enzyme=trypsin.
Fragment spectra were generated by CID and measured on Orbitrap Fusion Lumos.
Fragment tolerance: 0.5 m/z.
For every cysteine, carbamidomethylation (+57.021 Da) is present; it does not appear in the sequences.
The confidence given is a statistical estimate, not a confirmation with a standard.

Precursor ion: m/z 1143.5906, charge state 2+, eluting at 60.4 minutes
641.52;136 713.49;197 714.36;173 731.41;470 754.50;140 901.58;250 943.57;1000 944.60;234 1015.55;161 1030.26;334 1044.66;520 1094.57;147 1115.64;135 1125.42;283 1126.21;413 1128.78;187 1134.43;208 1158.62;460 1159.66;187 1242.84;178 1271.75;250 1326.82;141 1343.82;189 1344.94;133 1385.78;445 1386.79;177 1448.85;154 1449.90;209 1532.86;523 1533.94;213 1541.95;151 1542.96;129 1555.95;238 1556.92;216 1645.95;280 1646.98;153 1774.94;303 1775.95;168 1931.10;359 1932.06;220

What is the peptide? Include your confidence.
NLKGVELFNLNTPDQLEDAR
Confidence: almost certain, 99%

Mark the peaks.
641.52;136 [b6] 713.49;197 [y6-H2O] 714.36;173 [unknown] 731.41;470 [y6] 754.50;140 [b7] 901.58;250 [b8] 943.57;1000 [y8] 944.60;234 [y8 isotope] 1015.55;161 [b9] 1030.26;334 [y18++] 1044.66;520 [y9] 1094.57;147 [unknown] 1115.64;135 [unknown] 1125.42;283 [unknown] 1126.21;413 [unknown] 1128.78;187 [b10] 1134.43;208 [unknown] 1158.62;460 [y10] 1159.66;187 [y10 isotope] 1242.84;178 [b11] 1271.75;250 [y11] 1326.82;141 [b12-NH3] 1343.82;189 [b12] 1344.94;133 [b12 isotope] 1385.78;445 [y12] 1386.79;177 [y12 isotope] 1448.85;154 [unknown] 1449.90;209 [unknown] 1532.86;523 [y13] 1533.94;213 [y13 isotope] 1541.95;151 [unknown] 1542.96;129 [unknown] 1555.95;238 [b14] 1556.92;216 [b14 isotope] 1645.95;280 [y14] 1646.98;153 [y14 isotope] 1774.94;303 [y15] 1775.95;168 [y15 isotope] 1931.10;359 [y17] 1932.06;220 [y17 isotope]